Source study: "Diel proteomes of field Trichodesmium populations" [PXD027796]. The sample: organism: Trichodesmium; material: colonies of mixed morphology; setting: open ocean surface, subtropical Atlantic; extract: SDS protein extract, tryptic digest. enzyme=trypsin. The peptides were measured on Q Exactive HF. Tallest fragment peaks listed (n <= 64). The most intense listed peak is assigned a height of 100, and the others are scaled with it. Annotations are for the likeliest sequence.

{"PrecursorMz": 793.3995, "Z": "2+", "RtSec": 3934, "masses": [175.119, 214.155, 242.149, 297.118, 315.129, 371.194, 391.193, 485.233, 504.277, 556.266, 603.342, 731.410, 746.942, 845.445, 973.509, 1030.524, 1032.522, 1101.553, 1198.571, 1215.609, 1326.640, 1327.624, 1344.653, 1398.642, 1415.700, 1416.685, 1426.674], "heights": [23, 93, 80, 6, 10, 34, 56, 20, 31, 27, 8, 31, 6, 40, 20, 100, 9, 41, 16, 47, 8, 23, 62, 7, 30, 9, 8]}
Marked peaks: y1+ 175.12, y3+ 391.19, y4+ 504.28, y5+ 603.34, y7+ 731.41, y8+ 845.45, y9+ 973.51, y10+ 1030.52, y11+ 1101.55, y12+ 1215.61, y13+ 1344.65, y14+ 1415.70, b2+ 242.15, b3+ 371.19, b4+ 485.23, b5+ 556.27, y12-NH3+ 1198.57, y13-H2O+ 1326.64, y13-NH3+ 1327.62, y14-NH3+ 1398.64, a2+ 214.16, int. AEN-H2O 297.12, int. AEN 315.13
Proposed sequence: [Carbamidomethyl]-IAENAGQNGAVISER, 0.80
Measured neutral mass: 1584.784 Da